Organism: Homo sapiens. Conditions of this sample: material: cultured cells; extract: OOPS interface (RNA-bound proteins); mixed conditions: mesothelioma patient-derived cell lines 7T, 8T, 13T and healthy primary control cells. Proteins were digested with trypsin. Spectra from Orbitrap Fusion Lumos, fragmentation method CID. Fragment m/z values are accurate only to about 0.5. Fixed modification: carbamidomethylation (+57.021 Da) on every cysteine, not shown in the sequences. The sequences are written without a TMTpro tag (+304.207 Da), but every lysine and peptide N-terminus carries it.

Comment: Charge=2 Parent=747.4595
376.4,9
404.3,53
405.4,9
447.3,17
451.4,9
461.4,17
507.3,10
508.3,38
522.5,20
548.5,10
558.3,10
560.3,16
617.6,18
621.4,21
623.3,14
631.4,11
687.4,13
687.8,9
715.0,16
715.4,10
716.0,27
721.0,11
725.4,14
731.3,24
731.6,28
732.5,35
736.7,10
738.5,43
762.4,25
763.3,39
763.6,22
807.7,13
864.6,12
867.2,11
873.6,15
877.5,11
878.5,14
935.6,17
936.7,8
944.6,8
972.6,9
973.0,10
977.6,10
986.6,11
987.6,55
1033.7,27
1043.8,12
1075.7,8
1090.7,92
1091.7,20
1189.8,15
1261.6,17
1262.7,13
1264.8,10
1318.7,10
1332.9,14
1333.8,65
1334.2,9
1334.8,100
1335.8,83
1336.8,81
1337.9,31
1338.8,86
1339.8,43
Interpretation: VGPESVVAK
Est. probability: 0.99
Not ruled out: none found
Mods: only the fixed ones
Chemical formula: C55[13C]14H118N12[15N]4O19
Theoretical neutral mass: 1492.9110 Da
Explained intensity: 25%
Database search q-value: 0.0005
Measured neutral mass: 1492.904 Da
Stretches of unproven order: S5-V6
Fragment matches:
mz,ion
451.4,y1
522.5,y2
621.4,y3
807.7,y5
1033.7,y7
1090.7,y8
404.3,b1
461.4,b2
558.3,b3
687.4,b4
873.6,b6
972.6,b7
1043.8,b8
376.4,a1
738.5,parent-H2O++
405.4,b1 isotope
1091.7,y8 isotope